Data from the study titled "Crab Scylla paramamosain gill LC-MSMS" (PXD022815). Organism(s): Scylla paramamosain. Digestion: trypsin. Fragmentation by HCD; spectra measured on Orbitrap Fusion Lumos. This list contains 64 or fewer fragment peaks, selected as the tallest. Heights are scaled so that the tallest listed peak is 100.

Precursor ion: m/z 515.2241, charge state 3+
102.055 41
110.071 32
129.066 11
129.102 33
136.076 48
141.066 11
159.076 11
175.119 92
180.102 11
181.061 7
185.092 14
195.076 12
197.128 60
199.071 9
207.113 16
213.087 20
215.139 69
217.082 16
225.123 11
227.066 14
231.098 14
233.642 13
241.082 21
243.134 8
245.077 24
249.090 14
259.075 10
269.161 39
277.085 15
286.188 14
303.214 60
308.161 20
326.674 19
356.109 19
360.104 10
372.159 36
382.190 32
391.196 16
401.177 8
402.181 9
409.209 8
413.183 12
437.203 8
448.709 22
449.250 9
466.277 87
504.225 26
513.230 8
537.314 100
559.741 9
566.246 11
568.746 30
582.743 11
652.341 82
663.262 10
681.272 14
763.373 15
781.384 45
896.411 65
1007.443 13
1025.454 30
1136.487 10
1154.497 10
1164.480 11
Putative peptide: ELM[+15.9949]EEDEDAYKR (0.99)
Mods: oxidation on M3
Formula: C63H98N16O27S
Observed mass: 1542.650 Da
Ions assigned: 102.055 [a1]; 136.076 [immonium Y]; 175.119 [y1]; 215.139 [a2]; 217.082 [internal ED-CO]; 225.123 [b2-H2O]; 227.066 [internal ED-H2O]; 233.642 [y3++]; 243.134 [b2]; 245.077 [internal ED]; 249.090 [internal M[+15.9949]E-CO]; 259.075 [internal M[+15.9949]E-H2O]; 269.161 [y4++]; 277.085 [internal M[+15.9949]E]; 286.188 [y2-NH3]; 303.214 [y2]; 326.674 [y5++]; 360.104 [internal DED]; 372.159 [b3-H2O]; 382.190 [y6-H2O++]; 391.196 [y6++]; 448.709 [y7++]; 449.250 [y3-NH3]; 466.277 [y3]; 504.225 [y8-H2O++]; 513.230 [y8++]; 537.314 [y4]; 568.746 [y9-H2O++]; 652.341 [y5]; 763.373 [y6-H2O]; 781.384 [y6]; 896.411 [y7]; 1007.443 [y8-H2O]; 1025.454 [y8]; 1136.487 [y9-H2O]; 1154.497 [y9]